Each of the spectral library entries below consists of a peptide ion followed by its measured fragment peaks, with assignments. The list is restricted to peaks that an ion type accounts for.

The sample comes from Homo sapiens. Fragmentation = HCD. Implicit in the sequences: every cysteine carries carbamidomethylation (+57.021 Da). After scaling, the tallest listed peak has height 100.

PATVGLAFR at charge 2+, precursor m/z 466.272
120.081 12 immonium F
141.102 46 a2
158.092 4 y1-NH3
169.097 44 b2
173.092 3 internal-AT
173.128 10 internal-TV-CO
175.119 14 y1
183.112 4 internal-TV-H2O
201.123 5 internal-TV
242.149 4 a3
252.134 15 b3-H2O
258.145 3 internal-TVG
270.144 23 b3
304.179 3 y2-H2O
305.159 5 y2-NH3
322.187 4 y2
341.218 5 a4
351.200 5 b4-H2O
369.213 2 b4
373.222 3 y7-H2O++
376.197 4 y3-NH3
393.223 7 y3
408.739 6 y8-H2O++
457.267 12 parent-H2O++
506.308 10 y4
546.303 3 y5-NH3
563.329 82 y5
662.397 39 y6
746.425 2 y7-NH3
763.444 100 y7
816.467 11 y8-H2O
834.481 63 y8
Confidence: very strong, 99%

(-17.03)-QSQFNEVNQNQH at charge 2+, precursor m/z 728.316
110.071 5 immonium H
120.080 15 immonium F
156.076 20 y1
199.071 7 b2
226.081 6 internal-NE-H2O
243.109 8 internal-NQ
244.092 17 internal-NE
262.117 6 internal-FN
266.125 7 y2-H2O
267.107 6 y2-NH3
284.134 6 y2
309.119 87 b3-H2O
327.129 100 b3
343.160 5 internal-NEV
373.150 7 internal-FNE-H2O
381.151 6 y3-NH3
391.161 8 internal-FNE
398.178 32 y3
446.203 14 a4
474.196 21 b4
508.225 7 y4-H2O
509.213 16 y4-NH3
571.214 5 b5-NH3
588.236 6 b5
623.251 33 y5-NH3
640.277 90 y5
717.281 72 b6
722.316 5 y6-NH3
739.349 53 y6
850.376 14 y7-H2O
868.396 29 y7
965.410 21 y8-NH3
982.441 33 y8
Confidence: very strong, 99%

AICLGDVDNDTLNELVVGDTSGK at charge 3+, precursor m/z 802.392
102.056 7 immonium E
129.103 9 y1-H2O
133.043 35 immonium C(cam)
147.113 8 y1
157.133 15 a2
185.129 9 b2
185.164 11 internal-LV-CO
213.160 16 internal-LV
228.135 9 internal-LN
244.091 24 internal-NE
291.165 10 y3
345.159 45 b3
357.178 13 internal-LNE
392.213 15 y4
564.262 68 y6
663.329 100 y7
729.363 11 b7
762.397 89 y8
875.475 42 y9
1004.529 10 y10
1073.442 9 b10
Confidence: very strong, 99%